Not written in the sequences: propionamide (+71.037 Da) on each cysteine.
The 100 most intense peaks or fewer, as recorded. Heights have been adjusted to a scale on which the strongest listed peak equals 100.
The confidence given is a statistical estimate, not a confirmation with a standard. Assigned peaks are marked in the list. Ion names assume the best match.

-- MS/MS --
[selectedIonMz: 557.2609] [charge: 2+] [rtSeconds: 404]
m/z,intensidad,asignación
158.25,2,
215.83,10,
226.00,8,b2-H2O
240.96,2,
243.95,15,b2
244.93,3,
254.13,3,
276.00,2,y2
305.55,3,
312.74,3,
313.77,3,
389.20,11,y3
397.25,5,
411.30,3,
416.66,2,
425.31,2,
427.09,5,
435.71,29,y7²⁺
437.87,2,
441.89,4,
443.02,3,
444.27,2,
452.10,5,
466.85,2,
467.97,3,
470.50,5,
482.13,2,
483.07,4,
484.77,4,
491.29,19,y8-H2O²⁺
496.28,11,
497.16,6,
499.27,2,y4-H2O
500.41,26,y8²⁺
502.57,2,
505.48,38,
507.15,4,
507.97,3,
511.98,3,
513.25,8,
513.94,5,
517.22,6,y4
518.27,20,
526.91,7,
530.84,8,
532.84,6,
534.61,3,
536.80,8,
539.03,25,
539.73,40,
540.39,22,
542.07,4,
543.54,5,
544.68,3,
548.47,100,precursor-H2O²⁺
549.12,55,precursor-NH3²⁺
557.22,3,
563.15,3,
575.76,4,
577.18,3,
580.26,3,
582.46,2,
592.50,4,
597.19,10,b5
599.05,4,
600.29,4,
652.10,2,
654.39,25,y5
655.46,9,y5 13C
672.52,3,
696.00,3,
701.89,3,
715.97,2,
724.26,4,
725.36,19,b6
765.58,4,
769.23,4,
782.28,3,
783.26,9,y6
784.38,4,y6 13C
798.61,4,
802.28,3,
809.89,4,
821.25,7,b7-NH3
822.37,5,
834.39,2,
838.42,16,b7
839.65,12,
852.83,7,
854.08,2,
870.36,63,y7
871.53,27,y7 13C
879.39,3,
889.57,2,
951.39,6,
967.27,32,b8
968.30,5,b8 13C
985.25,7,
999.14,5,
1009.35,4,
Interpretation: NESEHQIEK (prob. 0.99)
Elemental formula: C45H72N14O19; Precursor error: -2.3 ppm; Explained intensity: 53%; Cleavages seen: 8 of 8; Protein's organism: Desulfovibrio falkowii; Residues whose order the peaks leave open: none

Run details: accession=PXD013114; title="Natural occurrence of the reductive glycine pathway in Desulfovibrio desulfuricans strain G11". Origin (species): Desulfovibrio falkowii. Sample conditions: strain: G11 (DSM 7057); material: cells; medium: heterotrophic (acetate/H2/CO2/sulphate); time: late exponential phase. Peptides were produced with trypsin as the protease. Data were collected with CID fragmentation on LTQ Orbitrap. The fragment scans are low resolution (about ±0.5 m/z).